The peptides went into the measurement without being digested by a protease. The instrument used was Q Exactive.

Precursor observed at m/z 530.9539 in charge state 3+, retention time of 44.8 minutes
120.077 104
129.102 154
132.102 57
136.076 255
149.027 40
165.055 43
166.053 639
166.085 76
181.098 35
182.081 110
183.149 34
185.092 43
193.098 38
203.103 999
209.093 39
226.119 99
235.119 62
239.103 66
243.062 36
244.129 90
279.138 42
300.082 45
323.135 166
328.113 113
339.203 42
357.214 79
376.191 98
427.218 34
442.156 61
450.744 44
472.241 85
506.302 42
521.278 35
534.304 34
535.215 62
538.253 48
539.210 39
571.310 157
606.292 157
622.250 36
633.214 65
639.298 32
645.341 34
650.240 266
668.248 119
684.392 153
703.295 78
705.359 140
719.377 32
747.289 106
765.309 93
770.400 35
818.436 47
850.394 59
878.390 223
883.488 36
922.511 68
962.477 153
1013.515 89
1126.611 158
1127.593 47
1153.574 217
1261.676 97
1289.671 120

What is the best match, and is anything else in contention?
DKIDVIKQADYVPS
ID confidence: very strong

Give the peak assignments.
136.076: imm. Y, 185.092: y2-H2O, 203.103: y2, 226.119: b2-H2O, 244.129: b2, 339.203: b3-H2O, 357.214: b3, 472.241: b4, 571.310: b5, 645.341: b11^2+, 684.392: b6, 1126.611: b10, 1261.676: a11, 1289.671: b11

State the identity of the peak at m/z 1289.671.
That peak, m/z 1289.671, is b11: the first 11 residues (DKIDVIKQADY), charge 1+.